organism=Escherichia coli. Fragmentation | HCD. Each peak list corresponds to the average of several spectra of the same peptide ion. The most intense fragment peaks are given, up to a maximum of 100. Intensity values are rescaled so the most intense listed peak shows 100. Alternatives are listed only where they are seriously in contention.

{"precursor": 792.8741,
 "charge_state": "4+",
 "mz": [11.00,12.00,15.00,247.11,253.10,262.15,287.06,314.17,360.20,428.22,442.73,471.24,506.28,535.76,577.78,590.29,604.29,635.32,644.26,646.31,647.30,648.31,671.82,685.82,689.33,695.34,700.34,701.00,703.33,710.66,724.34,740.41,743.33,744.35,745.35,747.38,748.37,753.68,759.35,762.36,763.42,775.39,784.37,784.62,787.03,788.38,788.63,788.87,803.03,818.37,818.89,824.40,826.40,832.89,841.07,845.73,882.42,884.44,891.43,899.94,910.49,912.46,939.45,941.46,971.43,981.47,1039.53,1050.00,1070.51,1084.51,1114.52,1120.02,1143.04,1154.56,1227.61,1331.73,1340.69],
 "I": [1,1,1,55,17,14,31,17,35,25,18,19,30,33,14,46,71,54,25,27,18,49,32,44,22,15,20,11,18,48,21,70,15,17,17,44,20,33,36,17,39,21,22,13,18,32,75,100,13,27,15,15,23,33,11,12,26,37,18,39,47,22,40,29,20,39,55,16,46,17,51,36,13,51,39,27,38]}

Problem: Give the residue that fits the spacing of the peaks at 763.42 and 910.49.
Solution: Here the gap is 147.07, a match for phenylalanine (F) with its residue mass of 147.07.

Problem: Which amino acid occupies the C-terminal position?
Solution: That is arginine (R).

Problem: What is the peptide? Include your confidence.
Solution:
1. Q[Gln->pyro-Glu]PRPGEVHGEHYFFVNHDEFKEMISR	confident, 99%

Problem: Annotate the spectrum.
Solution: 253.10 is internal-HD, 262.15 is y(2), 442.73 is b(8)++, 471.24 is b(9)++, 506.28 is y(4), 535.76 is b(10)++, 577.78 is y(9)++, 604.29 is b(11)++, 635.32 is y(5), 646.31 is y(10)++, 648.31 is b(6), 685.82 is b(12)++, 700.34 is y(16)+++, 703.33 is y(11)++, 710.66 is b(18)+++, 747.38 is b(7), 753.68 is b(19)+++, 759.35 is b(13)++, 762.36 is y(18)+++, 763.42 is y(6), 788.38 is precursor-H2O++++, 788.63 is precursor-NH3++++, 788.87 is precursor-NH3++++ 13C, 826.40 is y(13)++, 832.89 is b(14)++, 841.07 is y(20)+++, 882.42 is b(15)++, 884.44 is b(8), 891.43 is y(14)-NH3++, 899.94 is y(14)++, 910.49 is y(7), 939.45 is b(16)++, 941.46 is b(9), 981.47 is y(15)++, 1039.53 is y(8), 1050.00 is y(16)++, 1070.51 is b(10), 1114.52 is y(17)++, 1143.04 is y(18)++, 1154.56 is y(9)